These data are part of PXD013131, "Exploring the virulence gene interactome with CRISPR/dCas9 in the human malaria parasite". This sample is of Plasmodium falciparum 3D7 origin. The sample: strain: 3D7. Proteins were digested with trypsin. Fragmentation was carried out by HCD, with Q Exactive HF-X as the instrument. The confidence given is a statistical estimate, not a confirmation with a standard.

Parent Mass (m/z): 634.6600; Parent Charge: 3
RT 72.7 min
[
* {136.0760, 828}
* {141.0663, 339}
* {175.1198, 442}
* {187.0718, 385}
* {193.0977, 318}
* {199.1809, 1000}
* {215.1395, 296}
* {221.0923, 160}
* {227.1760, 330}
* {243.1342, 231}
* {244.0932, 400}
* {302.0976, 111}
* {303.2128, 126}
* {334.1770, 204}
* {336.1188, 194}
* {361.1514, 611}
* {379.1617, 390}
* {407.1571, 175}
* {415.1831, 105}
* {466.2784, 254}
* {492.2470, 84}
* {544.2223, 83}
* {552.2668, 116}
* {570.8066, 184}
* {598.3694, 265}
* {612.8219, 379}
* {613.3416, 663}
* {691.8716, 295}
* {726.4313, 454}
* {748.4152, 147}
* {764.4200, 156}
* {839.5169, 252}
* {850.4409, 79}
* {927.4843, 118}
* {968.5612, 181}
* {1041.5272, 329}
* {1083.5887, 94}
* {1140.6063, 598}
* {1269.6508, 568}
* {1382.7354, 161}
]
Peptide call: ADGYIIEGDELLFYKR
How sure: high
Chemical formula: C88H132N20O27 | Calculated mass: 1900.9571 Da | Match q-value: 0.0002 | Protein's organism: Plasmodium falciparum | Measured neutral mass: 1900.958 Da | Order not fixed by the main ion series: A1-D2
Peak identities:
  136.0760 imm(Y)
  175.1198 y1
  187.0718 b2
  193.0977 int GY-CO
  199.1809 int II-CO
  215.1395 int IE-CO
  221.0923 int GY
  227.1760 int II
  243.1342 int IE
  244.0932 b3
  302.0976 int EGD
  303.2128 y2
  334.1770 int GYI
  336.1188 int DGY
  379.1617 a4
  407.1571 b4
  415.1831 int IEGD
  466.2784 y3
  570.8066 y9++
  613.3416 y4
  691.8716 y11++
  726.4313 y5
  748.4152 y12++
  839.5169 y6
  968.5612 y7
  1083.5887 y8
  1140.6063 y9
  1269.6508 y10
  1382.7354 y11